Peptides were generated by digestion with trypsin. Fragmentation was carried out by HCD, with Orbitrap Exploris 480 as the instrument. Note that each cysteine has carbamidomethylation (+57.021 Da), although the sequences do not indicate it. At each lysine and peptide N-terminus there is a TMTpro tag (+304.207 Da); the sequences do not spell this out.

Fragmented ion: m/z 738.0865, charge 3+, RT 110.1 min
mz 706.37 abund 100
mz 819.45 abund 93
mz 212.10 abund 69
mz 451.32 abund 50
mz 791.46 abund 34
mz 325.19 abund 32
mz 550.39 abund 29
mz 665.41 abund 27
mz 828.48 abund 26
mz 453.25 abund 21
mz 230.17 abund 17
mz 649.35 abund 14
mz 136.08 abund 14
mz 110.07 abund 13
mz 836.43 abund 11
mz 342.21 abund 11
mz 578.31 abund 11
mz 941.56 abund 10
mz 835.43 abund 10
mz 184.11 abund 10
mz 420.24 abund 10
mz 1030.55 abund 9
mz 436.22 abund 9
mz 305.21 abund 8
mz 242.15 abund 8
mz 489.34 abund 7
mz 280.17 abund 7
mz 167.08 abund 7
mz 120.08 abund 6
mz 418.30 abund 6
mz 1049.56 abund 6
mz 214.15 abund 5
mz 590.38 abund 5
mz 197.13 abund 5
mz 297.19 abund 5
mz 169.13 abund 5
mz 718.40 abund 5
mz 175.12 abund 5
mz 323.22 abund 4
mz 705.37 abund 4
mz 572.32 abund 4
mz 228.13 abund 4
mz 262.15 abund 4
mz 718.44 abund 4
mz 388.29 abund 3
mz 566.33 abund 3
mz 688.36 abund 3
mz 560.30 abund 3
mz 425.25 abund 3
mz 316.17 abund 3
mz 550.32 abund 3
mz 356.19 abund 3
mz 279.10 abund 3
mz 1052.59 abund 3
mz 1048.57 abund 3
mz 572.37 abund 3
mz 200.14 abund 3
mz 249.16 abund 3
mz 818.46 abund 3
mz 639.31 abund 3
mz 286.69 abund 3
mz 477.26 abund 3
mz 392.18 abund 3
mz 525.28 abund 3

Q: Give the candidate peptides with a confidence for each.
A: DGTAGIPNLQLYDVK
Chance of being right: 99%

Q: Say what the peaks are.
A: 451.32 -> y1 | 550.39 -> y2 | 665.41 -> y3 | 828.48 -> y4 | 941.56 -> y5 | 420.24 -> b1 | 477.26 -> b2 | 578.31 -> b3 | 649.35 -> b4 | 706.37 -> b5 | 819.45 -> b6 | 1030.55 -> b8 | 1052.59 -> y6-NH3 | 560.30 -> b3-H2O | 688.36 -> b5-H2O | 550.32 -> a3 | 791.46 -> a6 | 184.11 -> int(PN-CO) | 200.14 -> int(NL-CO) | 212.10 -> int(PN) | 214.15 -> int(LQ-CO) | 228.13 -> int(NL) | 242.15 -> int(LQ) | 279.10 -> int(YD) | 325.19 -> int(IPN) | 356.19 -> int(NLQ) | 392.18 -> int(LYD) | 453.25 -> int(PNLQ) | 566.33 -> int(PNLQL) | 136.08 -> immonium Y | 305.21 -> tag ion
Probable second peptide in the scan: LATQSNEITIPVTFESR (3+), giving 175.12 -> y1 | 262.15 -> y2 | 489.34 -> b2 | 590.38 -> b3 | 639.31 -> y5 | 718.44 -> b4 | 835.43 -> y7 | 1049.56 -> y9